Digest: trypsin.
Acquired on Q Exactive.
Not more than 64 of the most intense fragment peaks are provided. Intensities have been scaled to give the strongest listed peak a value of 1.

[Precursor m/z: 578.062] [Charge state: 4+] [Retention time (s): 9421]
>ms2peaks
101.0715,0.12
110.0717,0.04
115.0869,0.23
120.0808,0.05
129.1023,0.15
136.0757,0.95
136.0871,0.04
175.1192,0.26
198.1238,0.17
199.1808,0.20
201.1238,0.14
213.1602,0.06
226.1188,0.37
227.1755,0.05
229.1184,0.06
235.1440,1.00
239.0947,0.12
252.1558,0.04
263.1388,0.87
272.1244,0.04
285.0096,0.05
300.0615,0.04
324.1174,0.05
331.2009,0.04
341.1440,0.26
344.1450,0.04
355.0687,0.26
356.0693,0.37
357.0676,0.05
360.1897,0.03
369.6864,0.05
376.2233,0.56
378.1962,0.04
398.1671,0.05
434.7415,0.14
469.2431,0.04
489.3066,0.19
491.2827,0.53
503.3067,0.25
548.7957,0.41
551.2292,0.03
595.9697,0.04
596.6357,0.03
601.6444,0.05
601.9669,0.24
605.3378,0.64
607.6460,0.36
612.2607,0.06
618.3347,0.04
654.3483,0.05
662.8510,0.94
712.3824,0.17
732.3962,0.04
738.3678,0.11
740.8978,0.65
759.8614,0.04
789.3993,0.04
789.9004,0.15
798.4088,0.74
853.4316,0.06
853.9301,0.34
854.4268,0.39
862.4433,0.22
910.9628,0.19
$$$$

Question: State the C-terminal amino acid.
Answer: Arginine, written R.

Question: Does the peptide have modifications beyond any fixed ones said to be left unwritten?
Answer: No, none.

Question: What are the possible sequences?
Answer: YVLLPQDGVDIDILHDATRR (prob. 0.99)

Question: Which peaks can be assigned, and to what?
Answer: 101.0715 = Imm-Q | 110.0717 = Imm-H | 136.0757 = Imm-Y | 175.1192 = y1 | 198.1238 = int. PQ-CO | 199.1808 = int. LL-CO | 201.1238 = int. DI-CO | 213.1602 = int. VL | 226.1188 = int. PQ | 227.1755 = int. LL | 229.1184 = int. DI | 235.1440 = a2 | 252.1558 = y4^2+ | 263.1388 = b2 | 272.1244 = int. DGV | 341.1440 = int. PQD | 344.1450 = int. DID | 369.6864 = y6-NH3^2+ | 376.2233 = b3 | 378.1962 = y6^2+ | 398.1671 = int. PQDG | 434.7415 = y7^2+ | 489.3066 = b4 | 491.2827 = y8^2+ | 503.3067 = y4 | 548.7957 = y9^2+ | 605.3378 = y10^2+ | 607.6460 = y16^3+ | 612.2607 = int. PQDGVD | 618.3347 = y5 | 662.8510 = y11^2+ | 712.3824 = y12^2+ | 738.3678 = y6-NH3 | 740.8978 = y13^2+ | 789.3993 = y14-H2O^2+ | 789.9004 = y14-NH3^2+ | 798.4088 = y14^2+ | 853.4316 = y15-H2O^2+ | 853.9301 = y15-NH3^2+ | 854.4268 = y15-NH3^2+ 13C | 862.4433 = y15^2+ | 910.9628 = y16^2+

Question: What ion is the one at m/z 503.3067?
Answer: The identity of the m/z 503.3067 peak is y4: the last 4 residues (ATRR), charge 1+.